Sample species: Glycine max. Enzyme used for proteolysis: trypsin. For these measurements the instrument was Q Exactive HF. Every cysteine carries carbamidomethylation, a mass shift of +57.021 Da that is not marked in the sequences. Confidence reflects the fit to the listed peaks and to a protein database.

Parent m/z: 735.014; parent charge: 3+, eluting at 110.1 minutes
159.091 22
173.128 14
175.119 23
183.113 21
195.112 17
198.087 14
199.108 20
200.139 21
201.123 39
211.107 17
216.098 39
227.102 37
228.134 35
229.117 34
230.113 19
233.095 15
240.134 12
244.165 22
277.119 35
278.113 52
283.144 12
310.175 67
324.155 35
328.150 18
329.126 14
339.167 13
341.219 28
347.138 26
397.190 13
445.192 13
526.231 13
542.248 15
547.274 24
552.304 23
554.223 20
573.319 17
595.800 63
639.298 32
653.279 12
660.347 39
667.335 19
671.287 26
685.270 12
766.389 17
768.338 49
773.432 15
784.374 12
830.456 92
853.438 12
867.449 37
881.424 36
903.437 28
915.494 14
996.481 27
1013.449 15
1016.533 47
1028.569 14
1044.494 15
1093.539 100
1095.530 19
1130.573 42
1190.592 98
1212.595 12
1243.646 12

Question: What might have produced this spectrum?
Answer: GGYFEMTNIPPETVDEIYK
P(correct): 99%

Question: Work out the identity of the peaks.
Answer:
ion	m/z
b3	278.113
y2	310.175
int. PPE	324.155
int. PET	328.150
int. MTN-H2O	329.126
int. MTN	347.138
int. ETVD	445.192
a5	526.231
int. PETVD	542.248
y9++	547.274
y4	552.304
b5	554.223
y10++	595.800
int. PPETVD	639.298
y5	667.335
int. PETVDE	671.287
b6	685.270
y6	766.389
y7	867.449
y15-NH3++	881.424
y8	996.481
b9	1013.449
y9	1093.539
y10	1190.592

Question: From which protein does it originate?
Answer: Aminotransferase class I/classII large domain-containing protein (ALAAT2, I1J547), residues 301 to 319 (other genes whose proteins hold it: 2).

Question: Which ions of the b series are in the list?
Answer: b3, b5, b6 and b9.

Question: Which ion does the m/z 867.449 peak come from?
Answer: Identity of m/z 867.449: y7 - the last 7 residues (TVDEIYK), charge 1+.

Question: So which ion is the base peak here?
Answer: The m/z 1093.539 peak is y9, meaning the last 9 residues (PETVDEIYK), charge 1+.